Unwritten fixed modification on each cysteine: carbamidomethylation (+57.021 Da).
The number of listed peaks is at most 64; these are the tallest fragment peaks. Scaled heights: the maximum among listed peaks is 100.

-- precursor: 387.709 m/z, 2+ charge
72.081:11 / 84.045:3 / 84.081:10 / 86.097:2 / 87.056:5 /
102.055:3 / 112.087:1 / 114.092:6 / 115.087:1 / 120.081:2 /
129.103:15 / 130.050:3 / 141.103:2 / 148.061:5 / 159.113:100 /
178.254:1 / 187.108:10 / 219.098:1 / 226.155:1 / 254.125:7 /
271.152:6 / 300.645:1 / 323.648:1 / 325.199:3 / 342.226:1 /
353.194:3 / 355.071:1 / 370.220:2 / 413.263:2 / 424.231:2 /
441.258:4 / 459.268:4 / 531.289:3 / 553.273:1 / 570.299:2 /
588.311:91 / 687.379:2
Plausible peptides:
1. SVGGRVAE	0.99
Modifications: none
Theoretical neutral mass: 773.4032 Da
Protein: LIM domain and actin-binding protein 1 (LIMA1, Q9UHB6)
Organism: Homo sapiens
Fragment ions:
  148.061 y1
  219.098 y2
  531.289 y5
  588.311 y6
  687.379 y7
  187.108 b2
  130.050 y1-H2O
  570.299 y6-H2O
  159.113 a2
  271.152 internal GGR
  370.220 internal VGGR
  72.081 V immonium
  84.045 E-H2O immonium
  102.055 E immonium
  112.087 R-NH3 immonium

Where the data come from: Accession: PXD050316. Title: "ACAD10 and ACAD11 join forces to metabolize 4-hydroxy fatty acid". Biological source: Homo sapiens. Proteolytic enzyme: Glu-C. Acquisition details: instrument Orbitrap Fusion Lumos, fragmentation HCD.